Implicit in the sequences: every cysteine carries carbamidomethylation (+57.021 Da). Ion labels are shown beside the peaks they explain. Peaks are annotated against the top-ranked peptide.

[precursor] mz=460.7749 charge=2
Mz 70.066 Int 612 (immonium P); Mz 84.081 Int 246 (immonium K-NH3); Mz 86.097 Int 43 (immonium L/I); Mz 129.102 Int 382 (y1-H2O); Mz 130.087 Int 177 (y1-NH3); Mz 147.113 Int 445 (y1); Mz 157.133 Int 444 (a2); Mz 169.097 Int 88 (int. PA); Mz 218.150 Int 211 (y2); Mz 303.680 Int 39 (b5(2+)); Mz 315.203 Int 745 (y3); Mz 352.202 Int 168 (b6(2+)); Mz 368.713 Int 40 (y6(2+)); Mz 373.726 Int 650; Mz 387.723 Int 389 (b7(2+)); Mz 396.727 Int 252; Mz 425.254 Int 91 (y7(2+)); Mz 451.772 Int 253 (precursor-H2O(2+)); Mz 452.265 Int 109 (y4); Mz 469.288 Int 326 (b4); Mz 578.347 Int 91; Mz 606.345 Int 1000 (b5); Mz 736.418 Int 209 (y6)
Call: ALQRHPAK
Assignment confidence: almost certain
Modified residues: none
Molecular formula: C40H69N15O10
Monoisotopic mass: 919.5352 Da
Mass error: +0.1 ppm
Intensity explained: 86%
Bond coverage: 6 of 7
Protein match: Large ribosomal subunit protein bL25 (rplY, Q88PX7)
Location: 78-85
Species: Pseudomonas putida
Observed mass: 919.535 Da
Stretches of unproven order: Q3-R4

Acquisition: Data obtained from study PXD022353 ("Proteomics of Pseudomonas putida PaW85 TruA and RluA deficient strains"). The sample comes from Pseudomonas putida KT2440. Recorded for this sample: strain: PaW85 (KT2440 isogenic); material: whole cells; genotype: truA deletion; medium: M9 glucose + casamino acids; time: mid-log phase. Enzymatic digestion was performed using trypsin. Instrument of acquisition: LTQ Orbitrap XL.